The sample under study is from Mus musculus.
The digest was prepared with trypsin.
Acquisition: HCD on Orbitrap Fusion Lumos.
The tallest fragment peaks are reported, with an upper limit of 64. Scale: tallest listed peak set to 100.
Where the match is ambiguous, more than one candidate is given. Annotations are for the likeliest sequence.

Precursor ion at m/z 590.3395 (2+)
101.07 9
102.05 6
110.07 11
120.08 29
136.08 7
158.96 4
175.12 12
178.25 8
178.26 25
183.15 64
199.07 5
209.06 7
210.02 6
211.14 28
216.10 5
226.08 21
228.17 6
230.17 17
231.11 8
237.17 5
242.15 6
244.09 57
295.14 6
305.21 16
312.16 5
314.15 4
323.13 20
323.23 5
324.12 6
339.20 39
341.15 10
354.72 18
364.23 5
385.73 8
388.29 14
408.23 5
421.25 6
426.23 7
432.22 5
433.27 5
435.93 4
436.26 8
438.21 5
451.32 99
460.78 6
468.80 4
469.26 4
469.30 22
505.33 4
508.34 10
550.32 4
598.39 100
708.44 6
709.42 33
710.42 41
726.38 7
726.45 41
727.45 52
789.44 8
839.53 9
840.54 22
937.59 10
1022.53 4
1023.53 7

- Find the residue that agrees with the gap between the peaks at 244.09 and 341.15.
  Gap of 97.06 observed, consistent with residue mass 97.05 for proline (P).

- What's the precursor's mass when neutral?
  The calculation (m/z − 1.00728) × 2 returns 1178.664 Da.

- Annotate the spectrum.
  451.32 = y1 | 598.39 = y2 | 726.45 = y3 | 839.53 = y4 | 468.80 = y5 2+ | 244.09 = b2 | 341.15 = b3 | 708.44 = y3-H2O | 709.42 = y3-NH3 | 226.08 = b2-H2O | 323.13 = b3-H2O | 324.12 = b3-NH3 | 102.05 = a1 | 216.10 = a2 | 183.15 = PL-CO internal | 211.14 = PL internal | 242.15 = LQ internal | 339.20 = PLQ internal | 101.07 = immonium Q | 120.08 = immonium F | 305.21 = intact tag

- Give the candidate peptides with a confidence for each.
  ENPLQFK[+304.2071]
P(correct): 99%

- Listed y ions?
  y1, y2, y3, y4 and y5.

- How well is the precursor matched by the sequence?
  Expected m/z 590.3383; deviation +2.1 ppm.